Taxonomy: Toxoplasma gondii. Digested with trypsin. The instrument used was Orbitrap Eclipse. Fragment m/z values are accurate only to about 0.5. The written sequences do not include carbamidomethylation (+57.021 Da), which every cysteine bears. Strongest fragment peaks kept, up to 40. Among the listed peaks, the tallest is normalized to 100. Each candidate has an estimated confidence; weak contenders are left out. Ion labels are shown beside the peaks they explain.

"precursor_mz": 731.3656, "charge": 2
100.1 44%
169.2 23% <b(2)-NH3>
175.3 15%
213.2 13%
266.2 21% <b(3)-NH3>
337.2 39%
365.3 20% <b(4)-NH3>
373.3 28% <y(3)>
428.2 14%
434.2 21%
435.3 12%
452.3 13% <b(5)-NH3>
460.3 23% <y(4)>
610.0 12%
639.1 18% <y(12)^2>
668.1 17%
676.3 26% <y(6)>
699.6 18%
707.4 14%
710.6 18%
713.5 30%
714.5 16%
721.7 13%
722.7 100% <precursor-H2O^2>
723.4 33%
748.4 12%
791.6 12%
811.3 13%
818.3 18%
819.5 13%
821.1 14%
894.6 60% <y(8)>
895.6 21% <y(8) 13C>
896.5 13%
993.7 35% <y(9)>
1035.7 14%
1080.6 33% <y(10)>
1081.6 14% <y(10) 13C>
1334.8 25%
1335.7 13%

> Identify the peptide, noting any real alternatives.
  QGPVSVFASESPEK (99%)

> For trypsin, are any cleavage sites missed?
No.